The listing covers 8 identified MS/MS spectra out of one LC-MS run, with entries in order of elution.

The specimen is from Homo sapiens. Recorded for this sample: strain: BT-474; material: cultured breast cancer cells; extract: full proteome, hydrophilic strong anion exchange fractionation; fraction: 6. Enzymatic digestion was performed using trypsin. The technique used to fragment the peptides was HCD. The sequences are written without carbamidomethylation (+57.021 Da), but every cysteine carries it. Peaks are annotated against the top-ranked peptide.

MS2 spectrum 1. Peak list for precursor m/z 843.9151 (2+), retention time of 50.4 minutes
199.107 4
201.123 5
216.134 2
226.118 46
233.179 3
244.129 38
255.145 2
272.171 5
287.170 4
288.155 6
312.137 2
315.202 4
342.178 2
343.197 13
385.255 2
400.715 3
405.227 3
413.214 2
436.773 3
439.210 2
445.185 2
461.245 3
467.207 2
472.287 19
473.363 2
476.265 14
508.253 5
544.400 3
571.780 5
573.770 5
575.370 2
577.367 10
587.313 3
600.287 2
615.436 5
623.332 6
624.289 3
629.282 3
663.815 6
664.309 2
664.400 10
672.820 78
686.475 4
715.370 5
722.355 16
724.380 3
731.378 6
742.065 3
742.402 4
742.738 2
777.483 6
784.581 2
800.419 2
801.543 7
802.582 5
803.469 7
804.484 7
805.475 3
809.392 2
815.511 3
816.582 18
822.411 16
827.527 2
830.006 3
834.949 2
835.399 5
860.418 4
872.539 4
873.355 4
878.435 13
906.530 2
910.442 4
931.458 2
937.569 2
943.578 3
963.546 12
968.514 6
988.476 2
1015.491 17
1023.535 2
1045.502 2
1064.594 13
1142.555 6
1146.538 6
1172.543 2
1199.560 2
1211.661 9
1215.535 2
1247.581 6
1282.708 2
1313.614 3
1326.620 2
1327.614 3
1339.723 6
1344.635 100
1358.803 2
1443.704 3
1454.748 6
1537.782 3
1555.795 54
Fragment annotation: {"272.171": "y_2 +PR", "385.255": "y_3 +L", "472.287": "y_4 +S", "587.313": "y_5 +D", "715.370": "y_6 +Q", "878.435": "y_7 +Y", "1015.491": "y_8 +H", "508.253": "y_8(2+)", "1146.538": "y_9 +M", "573.770": "y_9(2+)", "1247.581": "y_10 +T", "624.289": "y_10(2+)", "1344.635": "y_11 +P", "672.820": "y_11(2+)", "1443.704": "y_12 +V", "722.355": "y_12(2+)", "244.129": "b_2 +[Carbamyl]-SI", "343.197": "b_3 +V", "809.392": "b_7", "1215.535": "b_10 +YQD", "255.145": "y_2-NH3", "860.418": "y_7-H2O", "1326.620": "y_11-H2O", "1327.614": "y_11-NH3", "663.815": "y_11-H2O(2+)", "664.309": "y_11-NH3(2+)", "226.118": "b_2-H2O", "216.134": "a_2", "315.202": "a_3", "835.399": "p-NH3(2+)", "199.107": "internal PT", "201.123": "internal SL", "467.207": "internal PTMH"}
Candidates:
1) [Carbamyl]-SIVPTMHYQDSLPR, 99%
Observed mass: 1685.816 Da

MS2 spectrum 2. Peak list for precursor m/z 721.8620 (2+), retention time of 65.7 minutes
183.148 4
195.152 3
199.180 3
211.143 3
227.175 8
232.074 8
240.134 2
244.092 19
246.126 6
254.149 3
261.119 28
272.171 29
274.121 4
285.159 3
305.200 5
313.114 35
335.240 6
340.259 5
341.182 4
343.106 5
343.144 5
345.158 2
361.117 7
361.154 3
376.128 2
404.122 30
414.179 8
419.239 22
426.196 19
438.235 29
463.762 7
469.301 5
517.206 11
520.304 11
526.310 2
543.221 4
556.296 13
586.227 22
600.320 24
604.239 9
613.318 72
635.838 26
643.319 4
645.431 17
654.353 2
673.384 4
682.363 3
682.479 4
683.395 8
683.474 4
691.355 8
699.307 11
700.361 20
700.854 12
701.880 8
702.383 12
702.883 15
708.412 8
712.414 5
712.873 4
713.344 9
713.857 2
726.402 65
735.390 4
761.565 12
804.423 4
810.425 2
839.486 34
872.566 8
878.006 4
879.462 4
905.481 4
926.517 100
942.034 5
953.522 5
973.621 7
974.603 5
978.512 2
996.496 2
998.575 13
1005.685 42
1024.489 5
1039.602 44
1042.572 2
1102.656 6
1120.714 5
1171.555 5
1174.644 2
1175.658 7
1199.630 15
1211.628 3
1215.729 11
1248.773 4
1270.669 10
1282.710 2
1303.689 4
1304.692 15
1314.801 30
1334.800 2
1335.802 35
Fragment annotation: {"272.171": "y_2 +PR", "419.239": "y_3 +F", "556.296": "y_4 +H", "613.318": "y_5 +G", "726.402": "y_6 +L", "839.486": "y_7 +I", "926.517": "y_8 +S", "463.762": "y_8(2+)", "1039.602": "y_9 +L", "520.304": "y_9(2+)", "1199.630": "y_10 +C", "600.320": "y_10(2+)", "1270.669": "y_11 +A", "635.838": "y_11(2+)", "244.092": "b_2 +[Carbamyl]-EA", "404.122": "b_3 +C", "517.206": "b_4 +L", "604.239": "b_5 +S", "1024.489": "b_9", "1171.555": "b_10 +F", "586.227": "b_5-H2O", "699.307": "b_6-H2O", "376.128": "a_3", "996.496": "a_9", "713.344": "p-NH3(2+)", "199.180": "internal IL-CO", "227.175": "internal IL", "232.074": "internal AC", "246.126": "internal CL-CO", "274.121": "internal CL", "343.144": "internal CLS-H2O", "345.158": "internal ACL", "361.154": "internal CLS"}
Candidates:
1) [Carbamyl]-EACLSILGHFPR, 99%
Observed mass: 1441.709 Da

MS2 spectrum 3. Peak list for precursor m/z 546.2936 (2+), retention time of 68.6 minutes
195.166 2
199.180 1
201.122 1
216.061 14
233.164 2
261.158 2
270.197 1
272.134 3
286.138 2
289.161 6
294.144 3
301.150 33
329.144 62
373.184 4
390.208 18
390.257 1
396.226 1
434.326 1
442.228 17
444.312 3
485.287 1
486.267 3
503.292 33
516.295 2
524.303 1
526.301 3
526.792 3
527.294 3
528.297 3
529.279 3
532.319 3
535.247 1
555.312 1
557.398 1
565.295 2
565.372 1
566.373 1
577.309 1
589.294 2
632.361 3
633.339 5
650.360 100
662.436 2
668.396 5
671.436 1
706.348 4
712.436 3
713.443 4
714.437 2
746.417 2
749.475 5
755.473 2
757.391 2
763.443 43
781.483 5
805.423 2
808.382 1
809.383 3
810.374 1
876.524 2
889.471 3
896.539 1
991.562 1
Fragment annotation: {"289.161": "y_2 +NR", "390.208": "y_3 +T", "503.292": "y_4 +L", "650.360": "y_5 +F", "763.443": "y_6 +L", "876.524": "y_7 +L", "991.562": "y_8 +D", "216.061": "b_2 +[Carbamyl]-GD", "329.144": "b_3 +L", "442.228": "b_4 +L", "589.294": "b_5 +F", "272.134": "y_2-NH3", "373.184": "y_3-NH3", "486.267": "y_4-NH3", "633.339": "y_5-NH3", "746.417": "y_6-NH3", "301.150": "a_3", "233.164": "internal LF-CO", "261.158": "internal LF"}
Candidates:
1) [Carbamyl]-GDLLFLTNR, 99%
Observed mass: 1090.573 Da

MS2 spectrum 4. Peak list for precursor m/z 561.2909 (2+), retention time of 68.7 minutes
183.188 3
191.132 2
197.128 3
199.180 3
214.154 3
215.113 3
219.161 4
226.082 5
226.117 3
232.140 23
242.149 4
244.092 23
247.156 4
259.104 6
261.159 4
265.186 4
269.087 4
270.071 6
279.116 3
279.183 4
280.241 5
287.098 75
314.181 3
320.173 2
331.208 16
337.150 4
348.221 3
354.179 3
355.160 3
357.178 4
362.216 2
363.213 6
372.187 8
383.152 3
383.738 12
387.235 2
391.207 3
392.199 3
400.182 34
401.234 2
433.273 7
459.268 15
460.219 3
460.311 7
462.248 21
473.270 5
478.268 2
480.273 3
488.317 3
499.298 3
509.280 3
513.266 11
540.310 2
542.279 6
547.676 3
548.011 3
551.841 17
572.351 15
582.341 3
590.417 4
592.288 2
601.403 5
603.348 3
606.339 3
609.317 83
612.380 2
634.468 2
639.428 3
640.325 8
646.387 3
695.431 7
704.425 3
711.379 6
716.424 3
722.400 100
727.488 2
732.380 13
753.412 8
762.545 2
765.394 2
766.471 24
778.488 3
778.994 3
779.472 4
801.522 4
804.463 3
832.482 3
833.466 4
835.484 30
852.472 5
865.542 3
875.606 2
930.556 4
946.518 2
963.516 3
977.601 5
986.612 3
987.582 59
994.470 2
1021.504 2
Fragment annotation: {"232.140": "y_2 +GR", "331.208": "y_3 +V", "462.248": "y_4 +M", "609.317": "y_5 +F", "722.400": "y_6 +I", "835.484": "y_7 +I", "287.098": "b_2 +[Carbamyl]-DQ", "400.182": "b_3 +I", "513.266": "b_4 +I", "215.113": "y_2-NH3", "314.181": "y_3-NH3", "592.288": "y_5-NH3", "946.518": "y_8-NH3", "269.087": "b_2-H2O", "270.071": "b_2-NH3", "383.152": "b_3-NH3", "259.104": "a_2", "372.187": "a_3", "214.154": "internal QI-CO", "242.149": "internal QI", "261.159": "internal IF", "279.116": "internal FM", "392.199": "internal IFM"}
Candidates:
1) [Carbamyl]-DQIIFMVGR, 99%
Observed mass: 1120.567 Da

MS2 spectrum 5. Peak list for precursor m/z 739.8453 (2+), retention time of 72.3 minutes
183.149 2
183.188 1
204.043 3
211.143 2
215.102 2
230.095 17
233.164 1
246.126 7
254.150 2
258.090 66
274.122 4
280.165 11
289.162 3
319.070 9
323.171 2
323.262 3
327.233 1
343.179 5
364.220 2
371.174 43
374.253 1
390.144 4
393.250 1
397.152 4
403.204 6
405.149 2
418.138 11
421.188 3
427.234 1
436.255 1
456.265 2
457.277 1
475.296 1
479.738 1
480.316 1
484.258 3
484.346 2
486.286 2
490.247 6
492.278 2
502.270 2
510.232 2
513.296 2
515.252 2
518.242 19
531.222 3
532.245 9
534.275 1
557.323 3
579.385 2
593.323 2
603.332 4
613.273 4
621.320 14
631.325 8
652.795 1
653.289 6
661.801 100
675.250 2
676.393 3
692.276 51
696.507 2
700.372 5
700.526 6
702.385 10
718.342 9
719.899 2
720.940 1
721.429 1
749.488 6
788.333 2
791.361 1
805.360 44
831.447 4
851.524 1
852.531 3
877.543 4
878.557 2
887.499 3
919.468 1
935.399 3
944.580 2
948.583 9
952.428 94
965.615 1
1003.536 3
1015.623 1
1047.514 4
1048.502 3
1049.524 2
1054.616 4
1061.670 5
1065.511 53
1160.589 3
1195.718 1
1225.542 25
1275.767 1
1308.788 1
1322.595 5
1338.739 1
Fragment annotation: {"289.162": "y_2 +NR", "403.204": "y_3 +N", "532.245": "y_4 +E", "692.276": "y_5 +C", "805.360": "y_6 +I", "952.428": "y_7 +F", "1065.511": "y_8 +I", "1225.542": "y_9 +C", "613.273": "y_9(2+)", "1322.595": "y_10 +P", "661.801": "y_10(2+)", "254.150": "b_2 +[Carbamyl]-LP", "675.250": "y_5-NH3", "788.333": "y_6-NH3", "935.399": "y_7-NH3", "652.795": "y_10-H2O(2+)", "653.289": "y_10-NH3(2+)", "230.095": "internal PC-CO", "246.126": "internal CI-CO", "258.090": "internal PC", "274.122": "internal CI", "371.174": "internal PCI", "421.188": "internal CIF", "518.242": "internal PCIF", "534.275": "internal CIFI", "631.325": "internal PCIFI", "791.361": "internal PCIFIC"}
Candidates:
1) [Carbamyl]-LPCIFICENNR, 99%
Observed mass: 1477.676 Da

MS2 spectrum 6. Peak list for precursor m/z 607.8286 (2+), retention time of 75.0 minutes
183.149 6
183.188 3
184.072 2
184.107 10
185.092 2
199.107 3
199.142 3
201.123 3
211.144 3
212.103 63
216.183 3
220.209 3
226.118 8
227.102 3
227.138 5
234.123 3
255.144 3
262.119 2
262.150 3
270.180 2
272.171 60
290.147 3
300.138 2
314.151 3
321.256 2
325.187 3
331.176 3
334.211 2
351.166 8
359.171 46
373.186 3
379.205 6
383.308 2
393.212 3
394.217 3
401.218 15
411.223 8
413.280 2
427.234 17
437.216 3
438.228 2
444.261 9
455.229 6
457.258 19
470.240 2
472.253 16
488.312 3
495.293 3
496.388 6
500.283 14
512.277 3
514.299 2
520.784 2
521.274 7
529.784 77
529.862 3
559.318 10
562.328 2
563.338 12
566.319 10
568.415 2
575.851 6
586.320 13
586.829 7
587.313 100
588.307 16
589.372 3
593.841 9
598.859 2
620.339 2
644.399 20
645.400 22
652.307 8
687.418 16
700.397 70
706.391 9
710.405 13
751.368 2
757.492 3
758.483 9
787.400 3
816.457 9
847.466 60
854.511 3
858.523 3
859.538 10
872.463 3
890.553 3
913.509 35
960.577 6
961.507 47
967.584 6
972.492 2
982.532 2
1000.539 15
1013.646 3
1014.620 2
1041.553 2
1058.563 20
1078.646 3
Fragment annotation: {"272.171": "y_2 +PR", "401.218": "y_3 +E", "500.283": "y_4 +V", "587.313": "y_5 +S", "700.397": "y_6 +L", "847.466": "y_7 +F", "961.507": "y_8 +N", "1058.563": "y_9 +P", "529.784": "y_9(2+)", "255.144": "y_2-NH3", "472.253": "y_8-H2O(2+)", "520.784": "y_9-H2O(2+)", "521.274": "y_9-NH3(2+)", "351.166": "b_3-NH3", "184.107": "internal PN-CO", "199.107": "internal EP-CO", "201.123": "internal LS", "212.103": "internal PN", "227.102": "internal EP", "234.123": "internal NF-CO", "262.119": "internal NF", "359.171": "internal PNF"}
Candidates:
1) [Carbamyl]-LPNFLSVEPR, 99%
Observed mass: 1213.643 Da

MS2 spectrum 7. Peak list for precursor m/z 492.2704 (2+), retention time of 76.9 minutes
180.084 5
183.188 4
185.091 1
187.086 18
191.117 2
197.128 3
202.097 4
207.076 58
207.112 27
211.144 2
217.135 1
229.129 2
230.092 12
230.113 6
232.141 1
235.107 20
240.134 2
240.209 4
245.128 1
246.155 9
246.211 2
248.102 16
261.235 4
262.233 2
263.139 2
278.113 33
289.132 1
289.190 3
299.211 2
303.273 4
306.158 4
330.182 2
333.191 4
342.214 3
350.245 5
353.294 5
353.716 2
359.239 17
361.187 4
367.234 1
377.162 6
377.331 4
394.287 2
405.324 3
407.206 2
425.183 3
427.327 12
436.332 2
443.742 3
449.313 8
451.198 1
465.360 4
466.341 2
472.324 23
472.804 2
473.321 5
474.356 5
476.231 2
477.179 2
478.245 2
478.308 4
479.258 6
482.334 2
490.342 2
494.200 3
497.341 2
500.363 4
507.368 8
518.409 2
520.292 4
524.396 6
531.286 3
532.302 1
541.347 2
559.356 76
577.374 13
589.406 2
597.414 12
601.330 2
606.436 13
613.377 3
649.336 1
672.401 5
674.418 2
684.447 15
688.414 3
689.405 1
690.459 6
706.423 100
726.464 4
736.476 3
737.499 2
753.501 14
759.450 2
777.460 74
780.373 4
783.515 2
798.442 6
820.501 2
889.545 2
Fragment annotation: {"246.155": "y_2 +AR", "359.239": "y_3 +L", "472.324": "y_4 +L", "559.356": "y_5 +S", "706.423": "y_6 +F", "353.716": "y_6(2+)", "777.460": "y_7 +A", "207.076": "b_1 +[Carbamyl]-Y", "278.113": "b_2 +A", "425.183": "b_3 +F", "229.129": "y_2-NH3", "342.214": "y_3-NH3", "541.347": "y_5-H2O", "688.414": "y_6-H2O", "759.450": "y_7-H2O", "494.200": "b_4-H2O", "207.112": "internal FS-CO", "235.107": "internal FS"}
Candidates:
1) [Carbamyl]-YAFSLLAR, 99%
Observed mass: 982.526 Da

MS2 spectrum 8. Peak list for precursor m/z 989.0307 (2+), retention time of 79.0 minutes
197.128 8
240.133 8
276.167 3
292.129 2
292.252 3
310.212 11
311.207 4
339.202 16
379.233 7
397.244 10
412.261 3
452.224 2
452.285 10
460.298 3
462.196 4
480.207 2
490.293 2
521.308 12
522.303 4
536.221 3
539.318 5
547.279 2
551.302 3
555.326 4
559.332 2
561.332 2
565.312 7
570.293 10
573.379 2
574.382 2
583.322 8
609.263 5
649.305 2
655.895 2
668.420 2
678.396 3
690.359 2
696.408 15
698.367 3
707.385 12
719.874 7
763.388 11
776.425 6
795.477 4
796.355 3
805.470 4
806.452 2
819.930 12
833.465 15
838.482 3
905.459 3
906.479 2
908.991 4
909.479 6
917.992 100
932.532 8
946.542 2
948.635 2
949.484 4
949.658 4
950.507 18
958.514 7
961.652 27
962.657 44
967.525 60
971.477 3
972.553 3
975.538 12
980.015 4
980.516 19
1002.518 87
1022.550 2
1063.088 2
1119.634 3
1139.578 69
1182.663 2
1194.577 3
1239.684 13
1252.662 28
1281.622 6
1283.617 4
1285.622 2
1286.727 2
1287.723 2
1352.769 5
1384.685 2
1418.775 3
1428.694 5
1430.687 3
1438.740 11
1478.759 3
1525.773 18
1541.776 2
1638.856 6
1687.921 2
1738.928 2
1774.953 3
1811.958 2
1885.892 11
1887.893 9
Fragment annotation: {"276.167": "y_2 +TR", "490.293": "y_4 +TI", "561.332": "y_5 +A", "776.425": "y_7 +SQ", "905.459": "y_8 +E", "1002.518": "y_9 +P", "1139.578": "y_10 +H", "570.293": "y_10(2+)", "1252.662": "y_11 +I", "1438.740": "y_12 +W", "719.874": "y_12(2+)", "1525.773": "y_13 +S", "763.388": "y_13(2+)", "1638.856": "y_14 +L", "819.930": "y_14(2+)", "917.992": "y_16(2+) +PV", "240.133": "b_2 +[Carbamyl]-VP", "339.202": "b_3 +V", "452.285": "b_4 +L", "539.318": "b_5 +S", "838.482": "b_7 +WI", "975.538": "b_8 +H", "908.991": "y_16-H2O(2+)", "909.479": "y_16-NH3(2+)", "521.308": "b_5-H2O", "707.385": "b_6-H2O", "311.207": "a_3", "980.015": "p-H2O(2+)", "980.516": "p-NH3(2+)", "197.128": "internal PV", "310.212": "internal PVL", "397.244": "internal PVLS", "583.322": "internal PVLSW", "696.408": "internal PVLSWI"}
Candidates:
1) [Carbamyl]-VPVLSWIHPESQATITR, 99%
Observed mass: 1976.047 Da